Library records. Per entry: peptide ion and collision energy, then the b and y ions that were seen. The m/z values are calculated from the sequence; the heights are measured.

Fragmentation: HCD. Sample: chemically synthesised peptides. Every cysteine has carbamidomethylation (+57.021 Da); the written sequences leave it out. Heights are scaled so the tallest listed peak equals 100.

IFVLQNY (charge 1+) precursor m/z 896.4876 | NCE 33
> 182.081 12 <y1>,
> 261.160 100 <b2>,
> 296.124 16 <y2>,
> 360.228 76 <b3>,
> 424.183 9 <y3>,
> 473.312 7 <b4>,
> 537.267 4 <y4>,
> 601.371 3 <b5>

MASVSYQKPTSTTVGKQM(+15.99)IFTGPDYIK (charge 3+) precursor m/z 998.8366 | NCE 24
> 757.390 33 <y13 2+>,
> 940.477 33 <y8>,
> 992.487 33 <b9>,
> 1050.538 100 <y19 2+>,
> 1114.585 33 <y20 2+>,
> 1286.625 33 <b24 2+>,
> 1303.662 67 <y23 2+>

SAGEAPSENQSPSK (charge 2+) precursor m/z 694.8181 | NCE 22
> 147.113 1 <y1>,
> 159.076 5 <b2>,
> 216.098 5 <b3>,
> 331.198 15 <y3>,
> 345.140 27 <b4>,
> 416.178 62 <b5>,
> 418.230 8 <y4>,
> 487.233 20 <y9 2+>,
> 513.230 2 <b6>,
> 522.751 18 <y10 2+>,
> 546.288 2 <y5>,
> 587.273 3 <y11 2+>,
> 615.784 28 <y12 2+>,
> 651.302 2 <y13 2+>,
> 660.331 6 <y6>,
> 729.305 3 <b8>,
> 789.374 2 <y7>,
> 876.406 4 <y8>,
> 971.406 3 <b10>,
> 973.458 100 <y9>,
> 1044.496 24 <y10>,
> 1058.438 5 <b11>,
> 1173.538 1 <y11>,
> 1230.560 3 <y12>

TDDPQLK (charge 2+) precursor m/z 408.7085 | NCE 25
> 147.113 17 <y1>,
> 217.082 51 <b2>,
> 260.197 8 <y2>,
> 332.109 19 <b3>,
> 388.255 3 <y3>,
> 485.308 100 <y4>,
> 557.220 2 <b5>,
> 600.335 78 <y5>,
> 715.362 53 <y6>

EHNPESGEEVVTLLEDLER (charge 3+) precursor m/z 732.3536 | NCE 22
> 175.119 12 <y1>,
> 304.162 12 <y2>,
> 417.246 4 <y3>,
> 494.769 12 <y8 2+>,
> 505.197 15 <b9 2+>,
> 532.273 31 <y4>,
> 544.303 8 <y9 2+>,
> 554.731 54 <b10 2+>,
> 604.265 38 <b11 2+>,
> 654.789 54 <b12 2+>,
> 661.315 85 <y5>,
> 711.331 27 <b13 2+>,
> 722.880 12 <y12 2+>,
> 767.873 31 <b14 2+>,
> 774.399 100 <y6>,
> 832.394 15 <b15 2+>,
> 887.483 31 <y7>,
> 889.908 12 <b16 2+>,
> 988.531 58 <y8>,
> 1009.386 19 <b9>,
> 1010.971 8 <b18 2+>,
> 1087.599 19 <y9>,
> 1108.454 19 <b10>,
> 1207.523 15 <b11>

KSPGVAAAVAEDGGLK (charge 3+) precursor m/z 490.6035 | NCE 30
> 147.113 12 <y1>,
> 157.097 2 <b3 2+>,
> 235.142 5 <b5 2+>,
> 260.197 3 <y2>,
> 270.661 5 <b6 2+>,
> 306.179 11 <b7 2+>,
> 313.187 2 <b3>,
> 317.218 3 <y3>,
> 341.698 8 <b8 2+>,
> 345.177 4 <y7 2+>,
> 374.240 13 <y4>,
> 394.711 2 <y8 2+>,
> 469.277 8 <b5>,
> 489.267 17 <y5>,
> 540.314 30 <b6>,
> 579.312 3 <y13 2+>,
> 611.351 33 <b7>,
> 618.309 38 <y6>,
> 662.349 3 <b15 2+>,
> 682.388 51 <b8>,
> 689.346 100 <y7>,
> 781.457 9 <b9>,
> 788.415 32 <y8>,
> 852.494 2 <b10>,
> 859.452 13 <y9>,
> 930.489 5 <y10>